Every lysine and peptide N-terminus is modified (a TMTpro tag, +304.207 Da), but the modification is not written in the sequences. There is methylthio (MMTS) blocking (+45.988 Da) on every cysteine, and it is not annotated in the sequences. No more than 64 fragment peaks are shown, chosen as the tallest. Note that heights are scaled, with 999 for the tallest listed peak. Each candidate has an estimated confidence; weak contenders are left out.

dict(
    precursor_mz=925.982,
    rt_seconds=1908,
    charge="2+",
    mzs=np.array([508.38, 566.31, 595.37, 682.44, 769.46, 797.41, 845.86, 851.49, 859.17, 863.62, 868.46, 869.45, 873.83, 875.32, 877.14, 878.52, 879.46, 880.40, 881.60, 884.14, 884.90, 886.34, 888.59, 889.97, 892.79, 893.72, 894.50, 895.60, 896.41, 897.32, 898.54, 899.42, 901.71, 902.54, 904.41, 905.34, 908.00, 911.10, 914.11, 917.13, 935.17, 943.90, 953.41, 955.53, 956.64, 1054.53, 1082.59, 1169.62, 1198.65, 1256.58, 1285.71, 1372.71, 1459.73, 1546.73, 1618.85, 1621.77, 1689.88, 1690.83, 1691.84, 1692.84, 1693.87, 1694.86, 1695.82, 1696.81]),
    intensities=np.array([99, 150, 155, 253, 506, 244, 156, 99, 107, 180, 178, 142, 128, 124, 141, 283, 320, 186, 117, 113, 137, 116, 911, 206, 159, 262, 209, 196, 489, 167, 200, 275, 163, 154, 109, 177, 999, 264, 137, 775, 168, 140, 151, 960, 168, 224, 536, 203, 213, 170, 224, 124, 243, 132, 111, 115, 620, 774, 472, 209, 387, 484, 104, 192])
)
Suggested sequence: SSSSGSVGESSSKG
Confidence: 99%
Other candidates: n/a
PTMs: only the fixed ones | Chemical formula: C62[13C]14H129N17[15N]4O31 | Calculated mass: 1849.9514 Da | Backbone bonds with an ion: 12 of 13 | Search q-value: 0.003 | Protein's organism: Homo sapiens | Specificity: one end was not made by the enzyme | Order taken from the database: G5-S6
Peak identities: 508.38 = y2 | 595.37 = y3 | 682.44 = y4 | 769.46 = y5 | 898.54 = y6 | 955.53 = y7 | 1054.53 = y8 | 1198.65 = y10 | 1285.71 = y11 | 1372.71 = y12 | 1459.73 = y13 | 566.31 = b3 | 797.41 = b6 | 896.41 = b7 | 953.41 = b8 | 1082.59 = b9 | 1169.62 = b10 | 1256.58 = b11 | 888.59 = b13++ | 878.52 = b7-H2O | 868.46 = a7 | 917.13 = precursor-H2O++ | 897.32 = b7 M+1 | 956.64 = y7 M+1

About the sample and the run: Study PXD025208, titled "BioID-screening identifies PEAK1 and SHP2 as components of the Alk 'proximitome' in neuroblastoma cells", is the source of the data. The sample was obtained from Homo sapiens. The study used BioID proximity labelling to identify proteins near the receptor tyrosine kinase ALK in neuroblastoma cells. Cells expressing inducible ALK-BirA* fusions were stimulated with ALKAL ligands with or without the ALK inhibitor lorlatinib. Biotinylated proteins were pulled down and quantified by TMT multiplexing. Sample conditions: strain: neuroblastoma cell line expressing inducible ALK-BirA*; material: cells; extract: streptavidin pull-down of biotinylated proteins. Protease for the digest: trypsin. Measured on Orbitrap Fusion Lumos (CID). Low-resolution MS/MS; allow 0.5 m/z on fragment masses.